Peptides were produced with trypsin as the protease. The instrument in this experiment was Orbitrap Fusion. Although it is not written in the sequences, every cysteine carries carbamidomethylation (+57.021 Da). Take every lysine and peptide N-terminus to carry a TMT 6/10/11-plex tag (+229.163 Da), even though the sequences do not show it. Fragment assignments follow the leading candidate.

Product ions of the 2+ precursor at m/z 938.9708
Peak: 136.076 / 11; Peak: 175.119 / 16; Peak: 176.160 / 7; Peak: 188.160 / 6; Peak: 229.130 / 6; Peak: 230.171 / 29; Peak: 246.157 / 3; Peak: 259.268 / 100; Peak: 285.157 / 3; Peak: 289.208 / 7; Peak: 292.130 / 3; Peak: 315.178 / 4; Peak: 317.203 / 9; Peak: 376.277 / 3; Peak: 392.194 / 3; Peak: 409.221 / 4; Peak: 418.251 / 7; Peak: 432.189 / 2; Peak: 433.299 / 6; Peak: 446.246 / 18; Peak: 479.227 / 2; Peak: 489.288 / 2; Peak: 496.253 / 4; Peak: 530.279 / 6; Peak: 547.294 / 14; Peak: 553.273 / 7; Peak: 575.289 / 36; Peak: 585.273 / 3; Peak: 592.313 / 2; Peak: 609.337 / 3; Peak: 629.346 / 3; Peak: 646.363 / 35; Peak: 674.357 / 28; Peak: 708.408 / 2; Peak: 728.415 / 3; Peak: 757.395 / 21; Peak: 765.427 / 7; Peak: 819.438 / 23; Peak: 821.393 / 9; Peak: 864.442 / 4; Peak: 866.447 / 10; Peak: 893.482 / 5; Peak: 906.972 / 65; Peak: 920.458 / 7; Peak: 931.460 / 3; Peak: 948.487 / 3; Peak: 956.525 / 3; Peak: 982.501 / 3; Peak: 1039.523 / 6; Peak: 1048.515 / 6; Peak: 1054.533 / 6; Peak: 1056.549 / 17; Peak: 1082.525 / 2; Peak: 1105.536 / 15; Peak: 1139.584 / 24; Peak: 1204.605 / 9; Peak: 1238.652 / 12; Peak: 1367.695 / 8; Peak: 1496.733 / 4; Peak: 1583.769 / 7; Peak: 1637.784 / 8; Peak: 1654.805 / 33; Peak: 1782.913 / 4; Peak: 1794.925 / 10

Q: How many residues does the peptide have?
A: The peptide is 14 residues long.

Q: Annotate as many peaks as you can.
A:
- 175.119: y1
- 246.157: y2
- 409.221: y3
- 496.253: y4
- 609.337: y5
- 708.408: y6
- 765.427: y7
- 893.482: y8
- 1056.549: y9
- 317.203: b1
- 446.246: b2
- 575.289: b3
- 674.357: b4
- 821.393: b5
- 229.130: y2-NH3
- 392.194: y3-NH3
- 479.227: y4-NH3
- 592.313: y5-NH3
- 1039.523: y9-NH3
- 1139.584: y10-CH4SO
- 1238.652: y11-CH4SO
- 1367.695: y12-CH4SO
- 1496.733: y13-CH4SO
- 757.395: b5-CH4SO
- 920.458: b6-CH4SO
- 1048.515: b7-CH4SO
- 1105.536: b8-CH4SO
- 1204.605: b9-CH4SO
- 289.208: a1
- 418.251: a2
- 547.294: a3
- 646.363: a4
- 906.972: precursor-CH4SO²⁺
- 285.157: internal-QGV
- 136.076: immonium Y
- 230.171: cleaved tag

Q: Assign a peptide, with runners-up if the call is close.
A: SEEVM(+15.99)YQGVLSYAR
Assignment confidence: near certain, 99%
Other contenders: none in contention